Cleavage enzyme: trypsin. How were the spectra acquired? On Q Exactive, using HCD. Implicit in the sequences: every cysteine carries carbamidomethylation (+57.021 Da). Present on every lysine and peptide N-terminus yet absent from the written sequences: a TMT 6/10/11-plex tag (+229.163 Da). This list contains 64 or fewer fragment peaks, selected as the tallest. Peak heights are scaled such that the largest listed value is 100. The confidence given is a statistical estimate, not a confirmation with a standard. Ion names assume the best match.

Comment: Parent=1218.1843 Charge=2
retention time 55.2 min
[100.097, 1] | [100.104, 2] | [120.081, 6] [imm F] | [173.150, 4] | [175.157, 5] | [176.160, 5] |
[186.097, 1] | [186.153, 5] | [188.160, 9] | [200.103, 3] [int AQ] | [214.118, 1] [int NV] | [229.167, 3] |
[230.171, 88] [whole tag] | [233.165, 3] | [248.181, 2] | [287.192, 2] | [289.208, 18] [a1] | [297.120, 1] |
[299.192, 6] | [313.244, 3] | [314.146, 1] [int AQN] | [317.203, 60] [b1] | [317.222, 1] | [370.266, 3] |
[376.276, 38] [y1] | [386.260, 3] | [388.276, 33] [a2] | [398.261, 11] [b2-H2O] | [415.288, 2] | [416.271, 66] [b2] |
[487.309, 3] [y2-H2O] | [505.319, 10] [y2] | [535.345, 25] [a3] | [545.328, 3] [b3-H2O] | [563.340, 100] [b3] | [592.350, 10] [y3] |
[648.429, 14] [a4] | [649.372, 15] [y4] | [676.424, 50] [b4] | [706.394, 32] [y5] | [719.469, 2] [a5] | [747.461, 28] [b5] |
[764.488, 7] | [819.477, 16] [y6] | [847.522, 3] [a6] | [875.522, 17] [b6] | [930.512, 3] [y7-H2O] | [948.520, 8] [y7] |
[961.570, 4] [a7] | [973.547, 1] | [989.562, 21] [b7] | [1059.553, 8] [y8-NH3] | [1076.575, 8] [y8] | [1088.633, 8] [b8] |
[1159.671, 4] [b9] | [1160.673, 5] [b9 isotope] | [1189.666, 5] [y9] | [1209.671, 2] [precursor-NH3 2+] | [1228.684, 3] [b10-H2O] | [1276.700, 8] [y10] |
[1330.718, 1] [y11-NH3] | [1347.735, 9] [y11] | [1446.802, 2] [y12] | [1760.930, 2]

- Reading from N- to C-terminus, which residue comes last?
  Lysine [K].

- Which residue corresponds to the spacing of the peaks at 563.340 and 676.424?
  That is a gap of 113.084, so it matches leucine or isoleucine (L/I) (residue mass 113.084).

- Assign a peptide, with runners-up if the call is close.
  SVFIAQNVASLQELGGSEK
Est. probability: 99%
Other possibilities: -

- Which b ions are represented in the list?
  b1, b2, b3, b4, b5, b6, b7, b8 and b9.

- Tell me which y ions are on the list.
  y1, y2, y3, y4, y5, y6, y7, y8, y9, y10, y11 and y12.

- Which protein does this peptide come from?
  E3 ubiquitin-protein ligase UBR4 (Ubr4, A2AN08), residues 237 to 255.